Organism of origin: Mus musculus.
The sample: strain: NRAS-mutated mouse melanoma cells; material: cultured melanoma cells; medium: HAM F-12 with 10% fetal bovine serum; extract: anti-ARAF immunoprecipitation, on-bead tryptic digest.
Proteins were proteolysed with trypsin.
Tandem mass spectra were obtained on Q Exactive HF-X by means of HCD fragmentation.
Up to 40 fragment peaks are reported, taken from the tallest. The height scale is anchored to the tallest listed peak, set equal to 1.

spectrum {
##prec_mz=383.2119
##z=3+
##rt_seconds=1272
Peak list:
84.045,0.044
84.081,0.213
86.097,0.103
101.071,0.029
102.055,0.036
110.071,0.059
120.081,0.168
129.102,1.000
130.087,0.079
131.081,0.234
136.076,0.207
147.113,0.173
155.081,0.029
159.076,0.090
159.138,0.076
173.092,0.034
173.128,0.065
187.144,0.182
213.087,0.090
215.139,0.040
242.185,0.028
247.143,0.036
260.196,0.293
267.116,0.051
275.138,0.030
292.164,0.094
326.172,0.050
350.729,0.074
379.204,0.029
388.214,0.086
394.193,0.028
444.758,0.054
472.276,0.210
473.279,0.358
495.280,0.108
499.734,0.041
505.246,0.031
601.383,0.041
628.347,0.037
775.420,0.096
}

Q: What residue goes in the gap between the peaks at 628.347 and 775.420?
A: The spacing of 147.073 matches phenylalanine (F), whose residue mass is 147.068.

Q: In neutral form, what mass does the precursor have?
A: 1146.614 Da, calculated as (m/z − 1.00728) × 3.

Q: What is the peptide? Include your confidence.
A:
  SATLFSRHTK, probability 99%

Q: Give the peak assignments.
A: 147.113 y1, 628.347 y5, 775.420 y6, 388.214 y6++, 444.758 y7++, 495.280 y8++, 159.076 b2, 129.102 y1-H2O, 130.087 y1-NH3, 379.204 y6-H2O++, 131.081 a2, 84.081 Imm-K-NH3, 86.097 Imm-L/I, 110.071 Imm-H, 120.081 Imm-F